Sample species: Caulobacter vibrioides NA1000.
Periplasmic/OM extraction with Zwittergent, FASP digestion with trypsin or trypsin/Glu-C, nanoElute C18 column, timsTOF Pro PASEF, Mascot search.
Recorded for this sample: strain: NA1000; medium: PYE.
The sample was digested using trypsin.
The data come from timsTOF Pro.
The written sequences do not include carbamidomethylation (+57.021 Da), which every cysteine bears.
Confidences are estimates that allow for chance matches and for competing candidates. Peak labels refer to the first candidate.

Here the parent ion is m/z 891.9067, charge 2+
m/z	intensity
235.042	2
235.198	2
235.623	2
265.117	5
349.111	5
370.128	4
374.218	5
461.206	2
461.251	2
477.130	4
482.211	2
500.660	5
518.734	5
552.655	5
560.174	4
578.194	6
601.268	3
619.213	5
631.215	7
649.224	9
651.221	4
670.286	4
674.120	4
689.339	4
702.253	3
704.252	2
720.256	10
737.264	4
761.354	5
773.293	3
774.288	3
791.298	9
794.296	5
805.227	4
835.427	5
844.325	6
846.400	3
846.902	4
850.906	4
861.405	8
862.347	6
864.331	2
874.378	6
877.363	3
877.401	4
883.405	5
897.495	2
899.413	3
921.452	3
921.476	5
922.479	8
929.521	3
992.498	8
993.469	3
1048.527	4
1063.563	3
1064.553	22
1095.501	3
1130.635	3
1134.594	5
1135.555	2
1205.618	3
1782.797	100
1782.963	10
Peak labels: 921.48 y8; 992.50 y9 +A; 1063.56 y10 +A; 1134.59 y11 +A; 1205.62 y12 +A; 689.34 y14²⁺ +GD; 761.35 y16²⁺ +SG; 349.11 b3 +TCS; 578.19 b6 +GGD; 649.22 b7 +A; 720.26 b8 +A; 791.30 b9 +A; 862.35 b10 +A; 461.25 y4-NH3; 560.17 b6-H2O; 631.22 b7-H2O; 702.25 b8-H2O; 773.29 b9-H2O; 844.33 b10-H2O; 883.41 parent-NH3²⁺; 1782.80 parent; 461.21 int(LEAM(ox))
Top hit: TCSGGDAAAASNLEAM(ox)LK [0.90]
Mods: oxidation on M16; Formula: C70H119N21O29S2; Precursor error: +3.6 ppm; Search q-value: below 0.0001; Precursor neutral mass: 1781.799 Da; Order not shown by the fragments: T1-C2, G5-D6, S11-K18